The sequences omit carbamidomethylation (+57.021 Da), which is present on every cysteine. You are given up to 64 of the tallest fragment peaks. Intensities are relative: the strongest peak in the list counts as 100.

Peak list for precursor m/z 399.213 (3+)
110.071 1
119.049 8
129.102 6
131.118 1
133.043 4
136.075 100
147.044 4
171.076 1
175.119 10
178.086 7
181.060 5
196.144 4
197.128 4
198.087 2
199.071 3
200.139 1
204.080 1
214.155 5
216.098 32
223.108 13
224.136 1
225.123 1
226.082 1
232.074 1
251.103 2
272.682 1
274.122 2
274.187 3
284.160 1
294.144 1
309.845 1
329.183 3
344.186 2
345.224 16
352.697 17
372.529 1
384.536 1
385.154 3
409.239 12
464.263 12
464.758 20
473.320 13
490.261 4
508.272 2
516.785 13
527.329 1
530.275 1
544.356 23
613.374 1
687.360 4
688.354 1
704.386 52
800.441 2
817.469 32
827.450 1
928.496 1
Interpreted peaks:
imm(Y): 136.075
y6: 704.386
internal SQ: 216.098
y7: 817.469
y5: 544.356
y8-NH3++: 464.758
y6++: 352.697
y3: 345.224
a2: 223.108
y4: 473.320
y9++: 516.785
y7++: 409.239
y1: 175.119
imm(C(cam)): 133.043
y6-NH3: 687.360
y2: 274.187
internal SQI: 329.183
y7-NH3: 800.441
b2: 251.103
y9-NH3++: 508.272
internal SQ-H2O: 198.087
y6-NH3++: 344.186
internal IC: 274.122
internal CA-CO: 204.080
internal AK: 200.139
internal CA: 232.074
y5++: 272.682
y8-NH3: 928.496
y5-NH3: 527.329
Putative peptide: YSQICAKAVR [0.99]
Elemental formula: C51H86N16O15S
Intensity explained: 82%
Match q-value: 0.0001
Source protein: ATP synthase F(1) complex subunit epsilon, mitochondrial (ATP5F1E, P56381)
Taxon: Homo sapiens

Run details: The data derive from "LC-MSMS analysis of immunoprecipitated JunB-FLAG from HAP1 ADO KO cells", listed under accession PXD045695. The sample originates from Homo sapiens. Experimental condition: strain: HAP1; material: cells; genotype: ADO knockout, transfected with JUNB-FLAG plasmid; health: chronic myelogenous leukemia derived cell line; treatment: non-targeting control siRNA; dose: 25 nM siRNA; medium: IMDM; extract: JUNB-FLAG immunoprecipitation (Flag-Trap), Arg-C digest. Mass spectrometer: Orbitrap Eclipse. Fragmentation method: HCD.